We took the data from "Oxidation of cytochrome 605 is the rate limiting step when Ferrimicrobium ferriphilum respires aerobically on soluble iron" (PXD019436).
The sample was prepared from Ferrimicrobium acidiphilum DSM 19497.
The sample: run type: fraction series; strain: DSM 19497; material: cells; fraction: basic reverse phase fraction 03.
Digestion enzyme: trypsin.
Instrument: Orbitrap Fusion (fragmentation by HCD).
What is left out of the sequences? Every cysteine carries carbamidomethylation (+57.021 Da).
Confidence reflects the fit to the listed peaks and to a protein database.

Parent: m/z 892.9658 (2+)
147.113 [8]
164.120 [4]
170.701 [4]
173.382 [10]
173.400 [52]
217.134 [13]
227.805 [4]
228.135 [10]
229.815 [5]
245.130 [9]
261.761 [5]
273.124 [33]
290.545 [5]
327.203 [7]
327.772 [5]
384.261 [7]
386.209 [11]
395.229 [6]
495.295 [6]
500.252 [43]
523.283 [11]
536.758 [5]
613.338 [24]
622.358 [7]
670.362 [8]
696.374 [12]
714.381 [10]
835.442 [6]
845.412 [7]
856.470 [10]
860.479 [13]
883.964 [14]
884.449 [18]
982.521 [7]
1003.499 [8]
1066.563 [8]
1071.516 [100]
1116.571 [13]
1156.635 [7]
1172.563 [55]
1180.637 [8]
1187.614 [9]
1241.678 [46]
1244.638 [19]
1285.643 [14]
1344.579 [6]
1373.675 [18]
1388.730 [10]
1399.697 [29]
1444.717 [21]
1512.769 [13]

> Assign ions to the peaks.
147.11: y1, 523.28: y4, 622.36: y5, 856.47: y7, 1003.50: y8, 1116.57: y9, 1187.61: y10, 1244.64: y11, 1373.68: y12, 1444.72: y13, 228.14: b3, 1180.64: y11-CH4SO, 883.96: precursor-H2O^2+, 884.45: precursor-NH3^2+

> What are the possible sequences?
#1 GLGLAEGALM[Oxidation]YAVNYVK (confident)